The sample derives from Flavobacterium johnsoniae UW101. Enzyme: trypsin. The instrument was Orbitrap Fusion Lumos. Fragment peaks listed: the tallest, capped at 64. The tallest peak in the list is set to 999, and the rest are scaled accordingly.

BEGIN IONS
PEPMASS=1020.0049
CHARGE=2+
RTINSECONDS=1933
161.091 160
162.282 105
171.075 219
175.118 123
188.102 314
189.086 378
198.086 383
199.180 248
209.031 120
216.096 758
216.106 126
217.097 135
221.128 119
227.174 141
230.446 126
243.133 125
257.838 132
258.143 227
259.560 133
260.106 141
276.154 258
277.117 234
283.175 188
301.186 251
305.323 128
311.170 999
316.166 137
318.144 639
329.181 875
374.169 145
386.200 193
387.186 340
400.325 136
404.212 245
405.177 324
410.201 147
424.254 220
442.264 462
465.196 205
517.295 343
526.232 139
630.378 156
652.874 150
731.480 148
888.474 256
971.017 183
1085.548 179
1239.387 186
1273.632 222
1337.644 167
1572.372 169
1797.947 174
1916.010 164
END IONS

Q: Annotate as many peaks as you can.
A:
y2+: 276.15
y3+: 404.21
y4+: 517.30
y5+: 630.38
y8+: 888.47
b2+: 216.10
b3+: 329.18
b4+: 442.26
y2-H2O+: 258.14
y3-H2O+: 386.20
y3-NH3+: 387.19
y10-CH4SO+: 1085.55
y12-CH4SO+: 1273.63
b2-H2O+: 198.09
b3-H2O+: 311.17
b4-H2O+: 424.25
a2+: 188.10
a3+: 301.19
internal TS-CO: 161.09
internal TS-H2O: 171.08
internal TS: 189.09
internal II-CO: 199.18
internal II: 227.17

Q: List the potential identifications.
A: NTIIIM[Oxidation]TSNM[Oxidation]GSNIIQEK, 99%

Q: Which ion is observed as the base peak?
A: m/z 311.170 is b3-H2O+: the first 3 residues (NTI), charge 1+ after loss of water.

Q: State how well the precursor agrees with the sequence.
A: Theory gives m/z 1020.0110; the error is then -6.0 ppm.

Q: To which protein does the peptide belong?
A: Chaperone protein ClpB (clpB, A5FED1), residues 709 to 726.

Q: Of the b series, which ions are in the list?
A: b2, b3 and b4.